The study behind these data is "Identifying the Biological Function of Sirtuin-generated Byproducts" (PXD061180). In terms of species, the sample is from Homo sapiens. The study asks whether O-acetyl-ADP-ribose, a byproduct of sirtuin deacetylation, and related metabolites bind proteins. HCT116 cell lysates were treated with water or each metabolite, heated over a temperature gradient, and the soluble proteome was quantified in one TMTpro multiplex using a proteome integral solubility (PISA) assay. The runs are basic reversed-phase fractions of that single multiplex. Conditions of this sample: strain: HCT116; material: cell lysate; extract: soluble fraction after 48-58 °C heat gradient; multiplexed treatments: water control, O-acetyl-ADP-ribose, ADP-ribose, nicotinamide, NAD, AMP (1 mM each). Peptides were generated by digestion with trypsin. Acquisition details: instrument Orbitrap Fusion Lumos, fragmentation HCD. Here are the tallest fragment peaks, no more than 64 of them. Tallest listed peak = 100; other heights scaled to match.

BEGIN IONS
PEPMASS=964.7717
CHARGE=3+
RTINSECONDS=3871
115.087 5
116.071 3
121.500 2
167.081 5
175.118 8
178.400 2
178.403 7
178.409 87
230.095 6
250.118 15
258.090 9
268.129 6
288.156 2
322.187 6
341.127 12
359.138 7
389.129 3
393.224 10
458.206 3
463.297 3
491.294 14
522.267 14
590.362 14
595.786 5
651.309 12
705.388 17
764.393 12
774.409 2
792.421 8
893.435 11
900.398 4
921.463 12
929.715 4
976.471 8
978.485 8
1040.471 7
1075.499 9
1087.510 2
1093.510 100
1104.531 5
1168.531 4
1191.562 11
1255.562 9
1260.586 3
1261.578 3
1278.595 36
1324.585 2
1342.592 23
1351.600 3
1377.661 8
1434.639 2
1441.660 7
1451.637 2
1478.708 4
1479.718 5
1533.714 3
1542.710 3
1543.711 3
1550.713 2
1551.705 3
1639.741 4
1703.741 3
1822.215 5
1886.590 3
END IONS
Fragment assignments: {"175.118": "y1", "230.095": "internal PC(cam)-CO", "258.090": "internal PC(cam)", "288.156": "internal TVS", "322.187": "y2", "341.127": "internal PC(cam)T-H2O", "359.138": "internal PC(cam)T", "389.129": "internal DSEG", "393.224": "y3", "458.206": "internal PC(cam)TV", "463.297": "a1", "491.294": "b1", "522.267": "y4", "590.362": "b2", "651.309": "y5", "705.388": "b3", "764.393": "y6", "774.409": "b4-H2O", "792.421": "b4", "893.435": "y7", "900.398": "y15++", "921.463": "b5", "976.471": "y8-CH4SO", "978.485": "b6", "1040.471": "y8", "1075.499": "b7-H2O", "1093.510": "b7", "1104.531": "y9-CH4SO", "1168.531": "y9", "1191.562": "y10-CH4SO", "1255.562": "y10", "1278.595": "y11-CH4SO", "1324.585": "y11-H2O", "1342.592": "y11", "1377.661": "y12-CH4SO", "1441.660": "y12", "1451.637": "b10", "1478.708": "y13-CH4SO", "1479.718": "y13-CH4SO isotope", "1542.710": "y13", "1543.711": "y13 isotope", "1550.713": "b11", "1551.705": "b11 isotope"}
First choice: (tmtpro)-WVDSEGDPC(cam)TVSSQM(ox)ELEEAFR
Confidence in the match: near certain, 99%
Modified residues: a TMTpro tag on the N-terminus, carbamidomethylation on C9 and oxidation on M15; Monoisotopic mass: 2891.2914 Da; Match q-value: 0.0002; Organism: Homo sapiens; Measured neutral mass: 2891.293 Da; Order not shown by the fragments: P8-C9